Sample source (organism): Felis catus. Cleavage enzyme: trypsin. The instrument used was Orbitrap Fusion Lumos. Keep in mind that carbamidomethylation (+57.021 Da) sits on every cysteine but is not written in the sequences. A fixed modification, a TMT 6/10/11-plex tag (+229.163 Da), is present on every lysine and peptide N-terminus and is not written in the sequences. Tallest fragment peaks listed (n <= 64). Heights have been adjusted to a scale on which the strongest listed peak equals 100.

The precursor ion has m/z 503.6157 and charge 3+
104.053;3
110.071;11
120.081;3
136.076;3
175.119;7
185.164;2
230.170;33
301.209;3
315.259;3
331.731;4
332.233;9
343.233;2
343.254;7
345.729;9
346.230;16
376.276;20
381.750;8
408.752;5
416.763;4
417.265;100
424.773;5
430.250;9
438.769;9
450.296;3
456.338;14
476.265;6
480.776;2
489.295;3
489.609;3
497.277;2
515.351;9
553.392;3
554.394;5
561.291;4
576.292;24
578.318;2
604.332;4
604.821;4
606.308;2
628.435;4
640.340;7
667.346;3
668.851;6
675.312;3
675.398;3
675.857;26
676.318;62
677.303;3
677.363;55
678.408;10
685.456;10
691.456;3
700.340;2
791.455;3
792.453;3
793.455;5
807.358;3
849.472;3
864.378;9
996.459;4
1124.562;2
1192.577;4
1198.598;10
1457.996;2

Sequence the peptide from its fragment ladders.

With m/z 503.6157 and charge 3+, the precursor has a neutral mass of 1507.825 Da.

b ladder, starting at 1.007 for a proton, read from the N-terminus:
b1 301.209: +300.202 = A with the terminal +229.16
b2 430.250: +129.041 = E
b3 561.291: +131.041 = M
b4 676.318: +115.027 = D
b5 807.358: +131.040 = M
b6 864.378: +57.020 = G
Whole peptide (MH+, less water) minus the last b ion: 626.44 = an unread stretch

That gives AEMDMG{626.44}; these steps do not settle the rest.

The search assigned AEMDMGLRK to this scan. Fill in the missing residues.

LRK[TMT6plex] weighs 626.443, for the gap of 626.44.
Peptide mass: 1507.826 Da (calculated).

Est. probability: 99%
Fragment matches: y(5)²⁺ = 417.265, b(4) = 676.318, intact tag = 230.170, y(1) = 376.276, y(4)-NH3 = 685.456, b(2) = 430.250, y(2)-NH3 = 515.351, b(6) = 864.378, y(5)-NH3²⁺ = 408.752, y(8)²⁺ = 604.821, b(3) = 561.291, y(3)-NH3 = 628.435, immonium M = 104.053, b(5) = 807.358, b(1) = 301.209, y(4)-NH3²⁺ = 343.233